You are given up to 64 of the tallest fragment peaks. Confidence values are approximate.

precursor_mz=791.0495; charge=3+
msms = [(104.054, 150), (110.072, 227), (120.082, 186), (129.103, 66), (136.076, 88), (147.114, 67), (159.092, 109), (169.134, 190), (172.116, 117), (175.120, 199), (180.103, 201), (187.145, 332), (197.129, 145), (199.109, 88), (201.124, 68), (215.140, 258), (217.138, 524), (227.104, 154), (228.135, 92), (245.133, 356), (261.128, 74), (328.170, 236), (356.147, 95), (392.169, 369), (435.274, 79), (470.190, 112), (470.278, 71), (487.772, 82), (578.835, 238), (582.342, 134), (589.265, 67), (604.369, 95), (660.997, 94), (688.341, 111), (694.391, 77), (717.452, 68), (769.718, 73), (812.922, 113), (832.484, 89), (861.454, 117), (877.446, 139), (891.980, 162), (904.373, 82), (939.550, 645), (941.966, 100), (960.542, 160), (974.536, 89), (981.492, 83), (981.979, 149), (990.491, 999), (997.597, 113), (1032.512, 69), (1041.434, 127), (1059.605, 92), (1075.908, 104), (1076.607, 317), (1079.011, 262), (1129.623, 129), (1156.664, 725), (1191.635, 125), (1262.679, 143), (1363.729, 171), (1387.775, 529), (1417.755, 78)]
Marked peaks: y1 +R (175.120); y3 +FI (435.274); y4 +F (582.342); y7 +PFL (939.550); y7^2 (470.278); y8 +H (1076.607); y9 +D (1191.635); y10 +A (1262.679); y11 +T (1363.729); y13^2 +NF (812.922); y14^2 +E (877.446); y15^2 +E (941.966); y16^2 +P (990.491); b2 +ML (245.133); b3 +M[Oxidation] (392.169); y16-H2O^2 (981.492); y16-NH3^2 (981.979); b3-CH4SO (328.170); a2 (217.138); p-CH4SO^3 (769.718); int(PE-CO) (199.109); int(PE) (227.104); int(LM[Oxidation]) (261.128); int(PEE) (356.147); int(PEEN) (470.190); Imm-M (104.054); Imm-H (110.072); Imm-F (120.082)
Peptide call: MLM[Oxidation]PEENFTADHPFLFFIR (prob. 0.80); else M[Oxidation]LMPEENFTADHPFLFFIR (prob. 0.20)
From protein: Leukocyte elastase inhibitor (SERPINB1, P30740)

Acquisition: Organism: Homo sapiens. Recorded for this sample: material: saliva; clinical group: healthy. Frag. method: HCD.